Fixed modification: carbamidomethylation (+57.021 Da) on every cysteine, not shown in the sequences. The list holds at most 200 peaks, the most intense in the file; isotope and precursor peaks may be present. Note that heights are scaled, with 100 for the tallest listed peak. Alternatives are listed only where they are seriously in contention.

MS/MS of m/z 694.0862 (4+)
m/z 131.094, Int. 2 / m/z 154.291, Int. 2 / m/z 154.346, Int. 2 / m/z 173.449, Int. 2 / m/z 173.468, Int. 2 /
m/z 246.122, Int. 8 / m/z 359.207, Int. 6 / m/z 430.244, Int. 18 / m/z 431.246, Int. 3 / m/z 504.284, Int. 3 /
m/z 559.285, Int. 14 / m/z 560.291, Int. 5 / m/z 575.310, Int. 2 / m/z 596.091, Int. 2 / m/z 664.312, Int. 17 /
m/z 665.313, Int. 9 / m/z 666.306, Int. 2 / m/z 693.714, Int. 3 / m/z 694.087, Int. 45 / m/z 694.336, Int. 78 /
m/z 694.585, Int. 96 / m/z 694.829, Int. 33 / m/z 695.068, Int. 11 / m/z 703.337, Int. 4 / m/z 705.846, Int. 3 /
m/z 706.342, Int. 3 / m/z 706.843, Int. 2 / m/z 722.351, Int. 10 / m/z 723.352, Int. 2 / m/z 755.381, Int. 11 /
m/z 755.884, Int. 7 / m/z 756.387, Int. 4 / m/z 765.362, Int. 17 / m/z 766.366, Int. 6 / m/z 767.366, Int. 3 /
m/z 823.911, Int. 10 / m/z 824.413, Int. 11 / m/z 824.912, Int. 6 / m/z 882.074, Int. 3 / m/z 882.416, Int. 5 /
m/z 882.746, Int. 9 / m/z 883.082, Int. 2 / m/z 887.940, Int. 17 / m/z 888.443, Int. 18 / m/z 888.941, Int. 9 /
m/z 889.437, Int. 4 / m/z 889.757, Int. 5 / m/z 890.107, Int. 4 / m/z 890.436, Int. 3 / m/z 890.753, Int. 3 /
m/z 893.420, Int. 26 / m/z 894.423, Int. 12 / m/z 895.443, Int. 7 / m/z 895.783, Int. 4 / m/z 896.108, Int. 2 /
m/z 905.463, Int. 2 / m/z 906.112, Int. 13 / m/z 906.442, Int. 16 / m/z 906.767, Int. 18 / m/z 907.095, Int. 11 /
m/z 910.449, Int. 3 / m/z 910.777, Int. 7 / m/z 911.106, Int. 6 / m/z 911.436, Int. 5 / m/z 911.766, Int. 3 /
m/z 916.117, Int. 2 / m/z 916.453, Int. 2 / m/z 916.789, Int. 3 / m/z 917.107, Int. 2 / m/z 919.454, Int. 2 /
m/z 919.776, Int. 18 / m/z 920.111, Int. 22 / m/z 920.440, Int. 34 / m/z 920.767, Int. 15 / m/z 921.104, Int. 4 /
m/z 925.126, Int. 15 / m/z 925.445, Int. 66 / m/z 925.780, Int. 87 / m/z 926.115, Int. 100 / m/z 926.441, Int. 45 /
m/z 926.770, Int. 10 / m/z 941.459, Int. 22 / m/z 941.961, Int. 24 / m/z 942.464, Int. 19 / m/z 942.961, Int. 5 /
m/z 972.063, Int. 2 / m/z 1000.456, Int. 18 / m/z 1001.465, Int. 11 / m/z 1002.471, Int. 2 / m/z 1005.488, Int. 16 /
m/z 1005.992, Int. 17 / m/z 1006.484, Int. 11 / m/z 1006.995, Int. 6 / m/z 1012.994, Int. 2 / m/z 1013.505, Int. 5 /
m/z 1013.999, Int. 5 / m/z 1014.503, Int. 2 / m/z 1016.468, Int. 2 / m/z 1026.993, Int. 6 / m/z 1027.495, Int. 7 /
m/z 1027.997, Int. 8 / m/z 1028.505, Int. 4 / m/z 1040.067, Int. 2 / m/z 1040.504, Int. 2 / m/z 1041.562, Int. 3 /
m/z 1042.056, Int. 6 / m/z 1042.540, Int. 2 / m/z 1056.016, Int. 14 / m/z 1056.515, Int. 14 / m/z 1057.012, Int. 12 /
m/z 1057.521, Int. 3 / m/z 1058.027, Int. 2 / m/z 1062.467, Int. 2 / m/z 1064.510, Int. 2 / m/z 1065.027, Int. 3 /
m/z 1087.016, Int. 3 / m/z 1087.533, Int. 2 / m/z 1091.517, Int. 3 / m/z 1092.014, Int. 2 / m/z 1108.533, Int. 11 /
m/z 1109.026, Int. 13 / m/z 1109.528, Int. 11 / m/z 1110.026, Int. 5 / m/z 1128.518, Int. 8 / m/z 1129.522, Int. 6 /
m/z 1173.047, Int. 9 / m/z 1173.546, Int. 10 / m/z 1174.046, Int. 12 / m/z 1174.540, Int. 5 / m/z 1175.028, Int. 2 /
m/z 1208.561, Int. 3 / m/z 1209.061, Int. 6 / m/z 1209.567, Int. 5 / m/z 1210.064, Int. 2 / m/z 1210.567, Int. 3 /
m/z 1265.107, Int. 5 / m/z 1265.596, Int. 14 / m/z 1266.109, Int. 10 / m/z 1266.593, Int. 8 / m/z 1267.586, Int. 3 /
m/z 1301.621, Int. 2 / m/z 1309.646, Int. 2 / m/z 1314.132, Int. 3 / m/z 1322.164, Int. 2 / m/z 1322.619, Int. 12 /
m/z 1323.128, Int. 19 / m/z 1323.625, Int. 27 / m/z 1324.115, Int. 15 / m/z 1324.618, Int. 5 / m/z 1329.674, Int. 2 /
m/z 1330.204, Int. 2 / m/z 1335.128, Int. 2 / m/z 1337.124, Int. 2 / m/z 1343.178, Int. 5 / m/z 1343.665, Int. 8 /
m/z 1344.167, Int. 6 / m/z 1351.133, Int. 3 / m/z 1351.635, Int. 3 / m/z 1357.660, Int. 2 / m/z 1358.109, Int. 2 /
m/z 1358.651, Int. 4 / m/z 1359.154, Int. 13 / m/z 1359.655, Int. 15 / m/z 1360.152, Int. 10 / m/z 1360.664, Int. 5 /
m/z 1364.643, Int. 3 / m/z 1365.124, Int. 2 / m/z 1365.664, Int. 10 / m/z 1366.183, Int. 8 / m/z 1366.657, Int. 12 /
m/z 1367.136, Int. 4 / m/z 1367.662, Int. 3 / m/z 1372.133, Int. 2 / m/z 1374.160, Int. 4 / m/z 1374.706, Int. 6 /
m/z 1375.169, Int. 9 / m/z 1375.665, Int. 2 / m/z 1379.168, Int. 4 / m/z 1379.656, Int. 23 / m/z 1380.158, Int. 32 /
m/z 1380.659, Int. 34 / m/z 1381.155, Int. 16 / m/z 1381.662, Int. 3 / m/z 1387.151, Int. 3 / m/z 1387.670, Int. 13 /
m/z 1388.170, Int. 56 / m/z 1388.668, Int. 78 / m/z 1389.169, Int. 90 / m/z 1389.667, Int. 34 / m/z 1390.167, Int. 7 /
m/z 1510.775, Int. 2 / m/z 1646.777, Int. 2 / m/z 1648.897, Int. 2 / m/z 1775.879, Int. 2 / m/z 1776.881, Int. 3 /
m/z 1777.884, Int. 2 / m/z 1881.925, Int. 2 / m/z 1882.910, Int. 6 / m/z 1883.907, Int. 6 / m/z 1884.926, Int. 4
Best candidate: LEPFCTQRPYTVHQMFYEALDK
Reliability: almost certain, 99%
Calculated monoisotopic mass: 2772.3040 Da
Mass error: +4.2 ppm
Intensity explained: 44%
Source protein: Long-chain-fatty-acid--CoA ligase ACSBG1 (Acsbg1, Q99PU5)
Taxon: Mus musculus
Precursor neutral mass: 2772.316 Da
Order not shown by the fragments: L1-F4, R8-Y10, M15-F16
What each peak is: y11 (1380.659); z1 (131.094); z2 (246.122); z3 (359.207); z4 (430.244); z5 (559.285); z6 (722.351); z8 (1000.456); z9 (1128.518); z15 (1881.925); z15(2+) (941.459); z16(2+) (1005.488); z17(2+) (1056.016); c4 (504.284); c5 (664.312); c6 (765.362); c7 (893.420); c10 (1309.646); c11(2+) (705.846); c12(2+) (755.381); c13(2+) (823.911); c14(2+) (887.940); c16(2+) (1026.993); c17(2+) (1108.533); c18(2+) (1173.047); c19(2+) (1208.561); c20(2+) (1265.107); c21(2+) (1322.619); c21(3+) (882.074); z5+H (560.291); z6+H (723.352); z8+H (1001.465); z9+H (1129.522); z10+H (1266.593); z15+H (1882.910); precursor(4+) (694.087); z4 iso1 (431.246); c5 iso1 (665.313); precursor(4+) iso1 (694.336); precursor(4+) iso2 (694.585); c11(2+) iso1 (706.342); c11(2+) iso2 (706.843); c12(2+) iso1 (755.884); c12(2+) iso2 (756.387); c6 iso1 (766.366); c6 iso2 (767.366); c13(2+) iso1 (824.413); c13(2+) iso2 (824.912); c21(3+) iso1 (882.416); c21(3+) iso2 (882.746); c21(3+) iso3 (883.082); c14(2+) iso1 (888.443); c14(2+) iso2 (888.941); c14(2+) iso3 (889.437); c7 iso1 (894.423); z15(2+) iso1 (941.961); z15(2+) iso2 (942.464); z15(2+) iso3 (942.961); z8+H iso1 (1002.471); z16(2+) iso1 (1005.992); c16(2+) iso1 (1027.495); c16(2+) iso2 (1027.997); c16(2+) iso3 (1028.505); z17(2+) iso1 (1056.515); z17(2+) iso2 (1057.012); z17(2+) iso3 (1057.521); c17(2+) iso1 (1109.026); c17(2+) iso2 (1109.528); c17(2+) iso3 (1110.026); c18(2+) iso1 (1173.546); c18(2+) iso2 (1174.046); c18(2+) iso3 (1174.540); c19(2+) iso1 (1209.061); c19(2+) iso2 (1209.567); c19(2+) iso3 (1210.064); z10+H iso1 (1267.586); c21(2+) iso1 (1323.128); c21(2+) iso2 (1323.625); c21(2+) iso3 (1324.115); y11 iso1 (1381.662); z15+H iso1 (1883.907); z15+H iso2 (1884.926)

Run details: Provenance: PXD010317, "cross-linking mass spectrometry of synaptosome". The sample under study is from Mus musculus. Sample details: run type: fraction series; strain: C57BL/6; material: cerebellum; extract: synaptosome fraction; treatment: DSSO cross-linking; fraction: SCX fraction 19. The digest was prepared with trypsin. Peptides were fragmented with ETD and the spectra were recorded on LTQ Orbitrap Elite.